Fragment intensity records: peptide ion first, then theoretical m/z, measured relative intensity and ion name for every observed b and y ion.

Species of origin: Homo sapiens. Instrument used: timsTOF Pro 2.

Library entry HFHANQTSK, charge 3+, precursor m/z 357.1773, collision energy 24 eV
211.600	64	b3++
234.145	28	y2
247.119	100	b4++
285.135	31	b2
304.140	54	b5++
335.193	54	y3
368.170	71	b6++
393.199	20	y7++
422.194	55	b3
463.251	40	y4
493.231	17	b4
577.294	45	y5
607.274	22	b5
648.331	44	y6

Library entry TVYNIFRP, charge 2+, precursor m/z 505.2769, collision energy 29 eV
272.172	33	y2
419.240	23	y3
478.230	16	b4
532.324	44	y4
591.314	18	b5
646.367	64	y5
809.430	100	y6
908.499	5	y7

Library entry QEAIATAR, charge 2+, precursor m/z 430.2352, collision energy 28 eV
258.108	28	b2
329.146	15	b3
347.204	35	y3
418.241	100	y4
442.230	30	b4
531.325	39	y5
602.362	77	y6
731.405	62	y7

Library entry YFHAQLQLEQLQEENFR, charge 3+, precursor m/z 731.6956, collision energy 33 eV
283.140	8	y4++
322.187	26	y2
324.150	47	b5++
380.692	32	b6++
411.691	38	y6++
436.230	16	y3
444.722	51	b7++
448.198	30	b3
468.233	41	y7++
501.264	27	b8++
519.235	16	b4
532.262	39	y8++
565.273	29	y4
565.785	42	b9++
596.783	35	y9++
629.814	44	b10++
647.294	34	b5
686.356	33	b11++
694.315	100	y5
717.355	21	y11++
750.386	35	b12++
760.378	30	b6
814.907	16	b13++
822.374	80	y6
888.436	33	b7
935.458	16	y7
936.450	14	b15++
1001.520	32	b8
1063.517	15	y8
1130.563	44	b9
1192.559	7	y9
1258.621	7	b10
1371.706	8	b11

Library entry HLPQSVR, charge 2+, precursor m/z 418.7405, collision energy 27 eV
251.150	13	b2
274.187	3	y2
361.219	6	y3
489.278	11	y4
586.331	100	y5
699.415	42	y6

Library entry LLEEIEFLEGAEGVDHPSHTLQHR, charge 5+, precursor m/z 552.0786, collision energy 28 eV
440.236	29	y3
485.261	52	b4
553.320	17	y4
556.789	62	y9++
654.368	64	y5
692.347	13	y12++
727.387	45	b6
756.869	53	y13++
885.419	100	y16++
1015.496	14	y18++

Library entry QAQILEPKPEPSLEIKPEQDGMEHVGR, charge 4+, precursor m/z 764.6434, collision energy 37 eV
328.162	85	b3
331.209	49	y3
393.190	65	y7++
441.246	29	b4
468.268	37	y4
503.290	40	b9++
554.330	41	b5
597.310	27	y5
627.780	100	y11++
683.372	26	b6
691.828	76	y12++
748.370	29	y13++
780.425	15	b7
785.372	37	y7
812.891	34	y14++
837.459	60	b15++
869.433	28	y15++
900.399	13	y8
912.949	57	y16++
961.475	57	y17++
1025.997	73	y18++
1028.458	33	y9
1074.523	27	y19++
1187.097	34	y21++
1495.732	50	y13

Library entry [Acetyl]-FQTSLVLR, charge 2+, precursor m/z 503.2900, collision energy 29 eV
288.203	46	y2
387.271	57	y3
500.355	100	y4
506.225	10	b4
619.309	60	b5
718.377	40	b6
831.461	26	b7

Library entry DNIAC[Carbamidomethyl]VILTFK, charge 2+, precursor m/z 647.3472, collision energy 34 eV
230.077	100	b2
294.181	28	y2
343.161	24	b3
395.229	44	y3
414.198	38	b4
508.313	39	y4
574.229	42	b5
621.397	29	y5
673.297	28	b6
720.465	8	y6
786.381	16	b7
880.496	46	y7
951.533	44	y8
1064.617	15	y9

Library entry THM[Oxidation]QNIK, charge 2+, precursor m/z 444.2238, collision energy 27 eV
239.114	41	b2
374.240	64	y3
386.149	42	b3
502.298	90	y4
514.208	73	b4
628.251	59	b5
649.334	100	y5
741.335	39	b6

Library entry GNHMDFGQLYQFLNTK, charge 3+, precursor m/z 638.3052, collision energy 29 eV
248.160	73	y2
362.203	30	y3
375.711	44	y6++
380.148	30	b7++
440.171	35	b4
444.177	63	b8++
475.287	14	y4
500.719	58	b9++
513.785	62	y8++
555.198	47	b5
582.251	41	b10++
622.356	100	y5
646.280	37	b11++
702.266	35	b6
719.814	53	b12++
750.414	86	y6
759.288	12	b7
776.356	14	b13++
887.346	31	b8
913.478	33	y7
1000.431	47	b9
1026.562	23	y8
1163.494	59	b10

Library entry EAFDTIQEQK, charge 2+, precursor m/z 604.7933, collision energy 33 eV
275.171	34	y2
404.214	80	y3
532.273	100	y4
564.230	26	b5
645.357	47	y5
746.404	71	y6
861.431	68	y7
1008.500	64	y8
1079.537	13	y9

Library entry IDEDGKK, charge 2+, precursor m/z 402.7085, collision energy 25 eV
275.208	32	y2
332.229	6	y3
358.161	18	b3
447.256	50	y4
576.299	46	y5
691.326	100	y6